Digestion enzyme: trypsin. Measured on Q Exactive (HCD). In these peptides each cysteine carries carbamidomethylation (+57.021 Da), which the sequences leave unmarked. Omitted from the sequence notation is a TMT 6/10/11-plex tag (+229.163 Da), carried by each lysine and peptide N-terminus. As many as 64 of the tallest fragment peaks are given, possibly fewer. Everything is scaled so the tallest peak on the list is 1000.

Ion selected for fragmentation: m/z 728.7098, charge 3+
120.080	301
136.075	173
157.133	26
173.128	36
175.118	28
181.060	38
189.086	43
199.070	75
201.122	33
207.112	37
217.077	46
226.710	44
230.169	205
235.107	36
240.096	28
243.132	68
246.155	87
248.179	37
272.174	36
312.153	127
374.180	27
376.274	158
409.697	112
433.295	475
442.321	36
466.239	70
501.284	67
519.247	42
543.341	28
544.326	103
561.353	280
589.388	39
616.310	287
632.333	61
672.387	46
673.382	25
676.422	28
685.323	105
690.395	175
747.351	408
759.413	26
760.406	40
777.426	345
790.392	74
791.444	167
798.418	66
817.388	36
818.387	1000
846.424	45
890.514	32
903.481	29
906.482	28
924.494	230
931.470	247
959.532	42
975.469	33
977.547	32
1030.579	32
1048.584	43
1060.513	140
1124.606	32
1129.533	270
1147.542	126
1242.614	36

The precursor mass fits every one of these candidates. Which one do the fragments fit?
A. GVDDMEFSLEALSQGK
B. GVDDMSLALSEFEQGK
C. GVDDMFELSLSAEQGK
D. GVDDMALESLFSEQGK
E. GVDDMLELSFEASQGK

Best fit: D

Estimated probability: 99%
Identified fragments: [(120.080, "F immonium"), (173.128, "int. SL-CO"), (189.086, "int. ES-CO"), (199.070, "int. ES-H2O"), (201.122, "int. SL"), (207.112, "int. FS-CO"), (217.077, "int. ES"), (230.169, "intact tag"), (235.107, "int. FS"), (243.132, "int. LE"), (376.274, "y(1)"), (433.295, "y(2)"), (501.284, "b(3)"), (543.341, "y(3)-H2O"), (544.326, "y(3)-NH3"), (561.353, "y(3)"), (616.310, "b(4)"), (672.387, "y(4)-H2O"), (673.382, "y(4)-H2O isotope"), (690.395, "y(4)"), (747.351, "b(5)"), (759.413, "y(5)-H2O"), (760.406, "y(5)-NH3"), (777.426, "y(5)"), (790.392, "a(6)"), (818.387, "b(6)"), (903.481, "a(7)"), (906.482, "y(6)-H2O"), (924.494, "y(6)"), (931.470, "b(7)"), (1060.513, "b(8)"), (1124.606, "y(8)"), (1129.533, "b(9)-H2O"), (1147.542, "b(9)"), (1242.614, "b(10)-H2O")]